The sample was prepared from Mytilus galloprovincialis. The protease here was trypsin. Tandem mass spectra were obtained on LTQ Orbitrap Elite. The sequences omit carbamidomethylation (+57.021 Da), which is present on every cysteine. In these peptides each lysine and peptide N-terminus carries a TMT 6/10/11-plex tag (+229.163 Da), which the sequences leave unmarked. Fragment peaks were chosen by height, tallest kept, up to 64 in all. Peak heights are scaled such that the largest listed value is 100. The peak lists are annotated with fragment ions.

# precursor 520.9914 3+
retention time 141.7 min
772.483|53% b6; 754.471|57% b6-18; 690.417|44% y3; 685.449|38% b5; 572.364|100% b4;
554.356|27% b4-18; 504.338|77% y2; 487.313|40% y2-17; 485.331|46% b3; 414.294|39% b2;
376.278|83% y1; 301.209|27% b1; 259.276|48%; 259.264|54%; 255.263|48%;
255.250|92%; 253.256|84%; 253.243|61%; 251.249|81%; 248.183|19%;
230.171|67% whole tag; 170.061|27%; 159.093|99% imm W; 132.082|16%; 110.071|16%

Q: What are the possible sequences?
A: ALASLSVWQK (almost certain)

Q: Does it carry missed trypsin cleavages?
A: The peptide contains none.

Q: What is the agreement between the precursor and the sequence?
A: Taking 520.9886 as the calculated m/z, the error equals +5.3 ppm.

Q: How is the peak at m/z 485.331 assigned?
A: m/z 485.331 is identified as b3, representing the first 3 residues (ALA), charge 1+.